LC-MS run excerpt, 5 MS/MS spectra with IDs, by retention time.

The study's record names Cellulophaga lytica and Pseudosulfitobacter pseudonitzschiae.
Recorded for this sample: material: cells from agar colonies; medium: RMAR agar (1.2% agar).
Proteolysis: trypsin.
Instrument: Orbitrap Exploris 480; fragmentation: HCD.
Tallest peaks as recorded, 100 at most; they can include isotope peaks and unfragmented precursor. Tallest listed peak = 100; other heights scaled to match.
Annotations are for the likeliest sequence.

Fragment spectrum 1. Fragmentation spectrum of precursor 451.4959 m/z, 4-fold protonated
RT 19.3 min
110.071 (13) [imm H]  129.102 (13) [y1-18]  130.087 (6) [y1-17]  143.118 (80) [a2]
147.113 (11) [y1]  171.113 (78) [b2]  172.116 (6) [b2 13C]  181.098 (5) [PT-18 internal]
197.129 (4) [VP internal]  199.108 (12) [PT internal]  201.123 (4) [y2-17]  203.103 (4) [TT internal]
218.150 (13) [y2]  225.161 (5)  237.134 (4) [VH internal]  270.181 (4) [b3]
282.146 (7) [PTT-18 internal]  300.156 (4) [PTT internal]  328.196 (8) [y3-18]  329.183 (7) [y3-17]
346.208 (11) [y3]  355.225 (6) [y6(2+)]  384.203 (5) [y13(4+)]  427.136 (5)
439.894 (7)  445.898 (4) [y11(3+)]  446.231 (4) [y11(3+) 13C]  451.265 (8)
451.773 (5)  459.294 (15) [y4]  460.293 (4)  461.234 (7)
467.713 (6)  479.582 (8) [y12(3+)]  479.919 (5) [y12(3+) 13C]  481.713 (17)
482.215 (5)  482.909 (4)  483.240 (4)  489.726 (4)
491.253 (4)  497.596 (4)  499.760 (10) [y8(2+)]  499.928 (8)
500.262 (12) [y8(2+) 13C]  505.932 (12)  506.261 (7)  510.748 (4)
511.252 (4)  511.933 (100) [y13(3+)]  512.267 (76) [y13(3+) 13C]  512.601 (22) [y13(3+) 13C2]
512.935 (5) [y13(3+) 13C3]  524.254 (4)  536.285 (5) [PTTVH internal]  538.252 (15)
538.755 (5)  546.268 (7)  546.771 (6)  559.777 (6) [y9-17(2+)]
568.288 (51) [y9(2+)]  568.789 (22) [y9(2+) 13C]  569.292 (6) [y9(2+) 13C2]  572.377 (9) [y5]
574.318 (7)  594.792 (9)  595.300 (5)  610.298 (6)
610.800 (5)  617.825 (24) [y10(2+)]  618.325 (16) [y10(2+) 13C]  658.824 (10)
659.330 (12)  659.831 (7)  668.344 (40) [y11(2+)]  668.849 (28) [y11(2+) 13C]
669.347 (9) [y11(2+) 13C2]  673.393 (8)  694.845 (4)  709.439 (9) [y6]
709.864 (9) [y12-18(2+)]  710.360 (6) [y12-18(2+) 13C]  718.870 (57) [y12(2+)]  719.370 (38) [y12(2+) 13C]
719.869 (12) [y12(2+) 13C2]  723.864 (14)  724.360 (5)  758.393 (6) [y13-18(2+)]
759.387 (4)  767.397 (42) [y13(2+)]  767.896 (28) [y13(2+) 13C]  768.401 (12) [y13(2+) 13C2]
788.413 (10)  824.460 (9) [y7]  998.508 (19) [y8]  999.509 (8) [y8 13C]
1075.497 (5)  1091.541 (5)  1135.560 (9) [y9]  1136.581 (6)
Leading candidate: VAVPTTVHC[+71.0371]DHLIQAK
ID confidence: probable
Close rivals: -
Protein match: Aconitate hydratase A (Celly_0466, F0R9H9)
Probably mixed in: LDVLANEK, 2+, precursor 451.25. Ions: 461.234 y4, 574.318 y5, 673.393 y6, 788.413 y7

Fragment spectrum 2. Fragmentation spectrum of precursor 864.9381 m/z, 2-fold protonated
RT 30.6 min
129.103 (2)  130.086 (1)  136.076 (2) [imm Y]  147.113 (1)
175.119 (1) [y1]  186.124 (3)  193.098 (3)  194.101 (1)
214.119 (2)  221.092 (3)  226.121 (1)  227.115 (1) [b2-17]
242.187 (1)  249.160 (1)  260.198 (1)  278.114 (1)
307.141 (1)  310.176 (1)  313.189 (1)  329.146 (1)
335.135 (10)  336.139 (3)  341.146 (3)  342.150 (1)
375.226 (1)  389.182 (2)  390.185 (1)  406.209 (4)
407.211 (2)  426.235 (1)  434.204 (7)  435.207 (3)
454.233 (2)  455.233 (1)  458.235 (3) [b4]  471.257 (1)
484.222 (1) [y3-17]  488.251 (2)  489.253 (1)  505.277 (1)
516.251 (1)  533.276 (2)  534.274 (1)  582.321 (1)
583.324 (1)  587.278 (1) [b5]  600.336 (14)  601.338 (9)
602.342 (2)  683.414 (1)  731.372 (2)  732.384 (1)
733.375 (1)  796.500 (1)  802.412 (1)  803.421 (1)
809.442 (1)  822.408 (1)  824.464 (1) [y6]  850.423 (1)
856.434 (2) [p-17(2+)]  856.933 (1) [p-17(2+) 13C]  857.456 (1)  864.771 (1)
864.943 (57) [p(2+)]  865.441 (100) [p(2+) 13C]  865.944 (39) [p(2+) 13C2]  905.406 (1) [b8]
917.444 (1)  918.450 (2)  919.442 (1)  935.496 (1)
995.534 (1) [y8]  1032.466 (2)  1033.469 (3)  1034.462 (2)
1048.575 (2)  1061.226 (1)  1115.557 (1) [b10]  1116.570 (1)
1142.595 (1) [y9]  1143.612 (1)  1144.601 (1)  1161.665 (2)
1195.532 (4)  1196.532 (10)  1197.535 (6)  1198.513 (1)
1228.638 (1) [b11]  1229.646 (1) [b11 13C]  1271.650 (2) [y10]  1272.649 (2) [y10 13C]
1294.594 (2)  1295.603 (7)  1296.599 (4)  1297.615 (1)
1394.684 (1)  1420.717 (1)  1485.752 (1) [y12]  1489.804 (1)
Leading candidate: SRVDEFGNPIIYYR
ID confidence: probable
Close rivals: -
Mass error: -0.9 ppm
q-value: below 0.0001
Protein match: Electron transport protein SCO1/SenC (Celly_1887, F0RCL3)
Probably mixed in: GYNVVYDDAMPQDLK, 2+, precursor 864.41. Ions: 147.113 y1, 221.092 b2, 260.198 y2, 335.135 b3, 375.226 y3, 434.204 b4, 533.276 b5, 600.336 y5, 731.372 y6, 802.412 y7, 917.444 y8, 1032.466 y9, 1195.532 y10, 1294.594 y11

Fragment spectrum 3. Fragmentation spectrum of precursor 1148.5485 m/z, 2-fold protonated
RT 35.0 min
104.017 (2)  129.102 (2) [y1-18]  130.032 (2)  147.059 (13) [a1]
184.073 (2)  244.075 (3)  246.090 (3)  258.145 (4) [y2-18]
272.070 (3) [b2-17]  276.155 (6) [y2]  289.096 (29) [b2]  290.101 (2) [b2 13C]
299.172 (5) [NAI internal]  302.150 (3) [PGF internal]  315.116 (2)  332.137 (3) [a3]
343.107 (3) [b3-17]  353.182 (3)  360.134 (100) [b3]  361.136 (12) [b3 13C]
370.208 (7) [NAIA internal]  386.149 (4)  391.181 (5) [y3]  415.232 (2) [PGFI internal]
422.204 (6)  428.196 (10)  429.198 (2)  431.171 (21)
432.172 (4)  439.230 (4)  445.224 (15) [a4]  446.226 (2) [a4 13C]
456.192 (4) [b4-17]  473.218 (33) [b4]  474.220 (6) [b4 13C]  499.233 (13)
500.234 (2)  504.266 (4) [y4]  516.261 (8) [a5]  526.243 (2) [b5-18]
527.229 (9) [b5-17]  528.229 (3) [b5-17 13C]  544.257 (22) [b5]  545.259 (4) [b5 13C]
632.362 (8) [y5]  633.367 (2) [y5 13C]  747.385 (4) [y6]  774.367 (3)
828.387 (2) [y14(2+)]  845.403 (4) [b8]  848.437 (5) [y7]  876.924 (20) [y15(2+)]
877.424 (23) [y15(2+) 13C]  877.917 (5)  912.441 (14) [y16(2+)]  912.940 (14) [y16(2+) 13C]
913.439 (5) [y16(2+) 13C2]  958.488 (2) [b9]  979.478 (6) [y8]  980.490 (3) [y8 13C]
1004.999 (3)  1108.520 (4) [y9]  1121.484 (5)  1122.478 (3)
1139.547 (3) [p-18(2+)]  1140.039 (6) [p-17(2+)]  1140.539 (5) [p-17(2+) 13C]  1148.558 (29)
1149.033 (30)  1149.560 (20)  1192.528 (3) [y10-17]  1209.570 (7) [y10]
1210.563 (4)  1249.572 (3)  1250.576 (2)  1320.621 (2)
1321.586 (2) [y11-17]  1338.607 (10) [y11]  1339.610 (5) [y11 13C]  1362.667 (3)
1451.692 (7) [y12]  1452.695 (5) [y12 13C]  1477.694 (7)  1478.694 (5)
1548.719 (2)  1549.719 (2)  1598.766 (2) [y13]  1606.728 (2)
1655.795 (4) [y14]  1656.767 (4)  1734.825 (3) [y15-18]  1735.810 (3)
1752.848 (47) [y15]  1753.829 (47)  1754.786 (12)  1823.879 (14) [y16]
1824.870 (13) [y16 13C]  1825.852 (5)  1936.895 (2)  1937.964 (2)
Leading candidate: C[+71.0371]NAIAPGFIETEMTDKLDEK
ID confidence: probable
Close rivals: -
Protein match: 3-oxoacyl-[acyl-carrier-protein] reductase (Celly_2962, F0RCP7)

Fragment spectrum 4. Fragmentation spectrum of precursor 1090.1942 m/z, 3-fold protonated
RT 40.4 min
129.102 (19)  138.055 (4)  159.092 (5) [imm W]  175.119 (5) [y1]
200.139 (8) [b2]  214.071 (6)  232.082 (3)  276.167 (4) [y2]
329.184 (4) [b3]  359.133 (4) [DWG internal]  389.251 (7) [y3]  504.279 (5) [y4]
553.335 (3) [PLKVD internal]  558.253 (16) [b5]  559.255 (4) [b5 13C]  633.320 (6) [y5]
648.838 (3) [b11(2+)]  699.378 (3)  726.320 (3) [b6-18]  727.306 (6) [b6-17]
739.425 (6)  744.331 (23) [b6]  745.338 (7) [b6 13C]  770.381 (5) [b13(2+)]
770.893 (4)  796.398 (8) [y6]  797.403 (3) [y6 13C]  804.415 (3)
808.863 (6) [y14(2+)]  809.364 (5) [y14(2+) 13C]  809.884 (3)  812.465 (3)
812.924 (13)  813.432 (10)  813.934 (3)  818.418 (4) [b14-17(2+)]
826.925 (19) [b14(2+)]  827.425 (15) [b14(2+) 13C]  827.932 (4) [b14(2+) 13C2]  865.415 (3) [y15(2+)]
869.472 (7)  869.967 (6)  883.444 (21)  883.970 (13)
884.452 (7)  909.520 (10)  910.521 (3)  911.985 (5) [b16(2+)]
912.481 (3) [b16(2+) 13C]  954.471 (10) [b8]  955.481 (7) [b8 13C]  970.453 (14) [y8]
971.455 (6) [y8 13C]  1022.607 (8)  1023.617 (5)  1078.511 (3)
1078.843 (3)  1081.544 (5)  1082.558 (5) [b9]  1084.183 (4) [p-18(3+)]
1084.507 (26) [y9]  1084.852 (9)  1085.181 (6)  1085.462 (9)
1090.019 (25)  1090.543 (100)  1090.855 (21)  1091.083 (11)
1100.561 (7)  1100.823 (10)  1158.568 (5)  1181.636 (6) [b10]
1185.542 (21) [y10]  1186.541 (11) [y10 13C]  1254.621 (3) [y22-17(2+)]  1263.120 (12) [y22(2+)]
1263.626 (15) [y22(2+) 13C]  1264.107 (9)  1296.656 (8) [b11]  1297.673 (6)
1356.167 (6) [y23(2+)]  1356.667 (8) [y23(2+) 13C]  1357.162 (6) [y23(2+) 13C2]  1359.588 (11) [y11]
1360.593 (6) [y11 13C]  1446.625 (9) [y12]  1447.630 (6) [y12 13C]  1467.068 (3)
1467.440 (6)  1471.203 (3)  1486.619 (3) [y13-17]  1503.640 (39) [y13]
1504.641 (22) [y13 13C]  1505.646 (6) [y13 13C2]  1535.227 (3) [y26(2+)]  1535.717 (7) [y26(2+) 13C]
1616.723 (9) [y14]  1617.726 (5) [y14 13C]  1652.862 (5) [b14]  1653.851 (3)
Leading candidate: AKENDWPLKVDWGLIGSC[+71.0371]TNSSYEDLTR
ID confidence: probable
Close rivals: -
Protein match: Aconitate hydratase A (Celly_0466, F0R9H9)

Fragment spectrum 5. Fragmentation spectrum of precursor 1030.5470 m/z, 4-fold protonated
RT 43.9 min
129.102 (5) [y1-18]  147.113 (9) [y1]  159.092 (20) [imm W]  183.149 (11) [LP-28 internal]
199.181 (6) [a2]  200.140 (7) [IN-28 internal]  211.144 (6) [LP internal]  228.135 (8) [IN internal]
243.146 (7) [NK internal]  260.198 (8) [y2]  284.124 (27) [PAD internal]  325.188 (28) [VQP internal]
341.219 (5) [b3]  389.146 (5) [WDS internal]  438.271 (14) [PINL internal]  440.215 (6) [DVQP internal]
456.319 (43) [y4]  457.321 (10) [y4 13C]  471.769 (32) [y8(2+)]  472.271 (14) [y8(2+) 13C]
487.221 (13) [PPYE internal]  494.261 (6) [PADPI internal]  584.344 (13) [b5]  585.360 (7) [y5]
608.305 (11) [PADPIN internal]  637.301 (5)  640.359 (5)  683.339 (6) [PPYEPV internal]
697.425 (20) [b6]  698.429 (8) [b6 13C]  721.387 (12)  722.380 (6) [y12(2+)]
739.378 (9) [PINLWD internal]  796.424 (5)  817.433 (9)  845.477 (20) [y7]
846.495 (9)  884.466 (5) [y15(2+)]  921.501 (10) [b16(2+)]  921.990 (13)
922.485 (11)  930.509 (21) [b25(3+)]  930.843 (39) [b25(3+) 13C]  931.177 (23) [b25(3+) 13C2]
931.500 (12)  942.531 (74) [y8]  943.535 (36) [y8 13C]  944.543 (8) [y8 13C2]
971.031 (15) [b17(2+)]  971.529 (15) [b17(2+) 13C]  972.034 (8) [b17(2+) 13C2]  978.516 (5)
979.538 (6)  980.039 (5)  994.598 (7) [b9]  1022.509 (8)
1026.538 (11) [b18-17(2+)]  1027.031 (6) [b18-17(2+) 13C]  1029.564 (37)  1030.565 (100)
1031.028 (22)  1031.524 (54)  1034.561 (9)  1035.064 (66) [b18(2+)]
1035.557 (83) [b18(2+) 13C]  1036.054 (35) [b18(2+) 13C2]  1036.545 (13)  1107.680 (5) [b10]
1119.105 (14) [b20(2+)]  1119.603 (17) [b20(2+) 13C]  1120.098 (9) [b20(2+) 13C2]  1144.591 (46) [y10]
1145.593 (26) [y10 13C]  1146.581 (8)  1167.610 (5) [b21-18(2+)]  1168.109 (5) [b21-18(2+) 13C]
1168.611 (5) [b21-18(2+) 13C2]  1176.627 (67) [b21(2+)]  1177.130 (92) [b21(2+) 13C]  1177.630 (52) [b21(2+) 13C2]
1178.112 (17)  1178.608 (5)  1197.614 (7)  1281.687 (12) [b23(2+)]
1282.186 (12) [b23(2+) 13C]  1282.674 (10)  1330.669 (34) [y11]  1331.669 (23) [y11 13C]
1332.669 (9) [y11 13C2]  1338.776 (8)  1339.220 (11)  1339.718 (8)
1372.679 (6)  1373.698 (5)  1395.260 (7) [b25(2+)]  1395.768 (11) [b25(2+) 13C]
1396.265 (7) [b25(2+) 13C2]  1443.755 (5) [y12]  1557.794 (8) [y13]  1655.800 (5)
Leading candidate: IINKDLPTVLVYGHYDVQPADPINLWDSPPYEPVIK
ID confidence: confident
Close rivals: -
Mass error: +4.5 ppm
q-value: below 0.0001
Protein match: Beta-Ala-His dipeptidase (Celly_1612, F0RA92)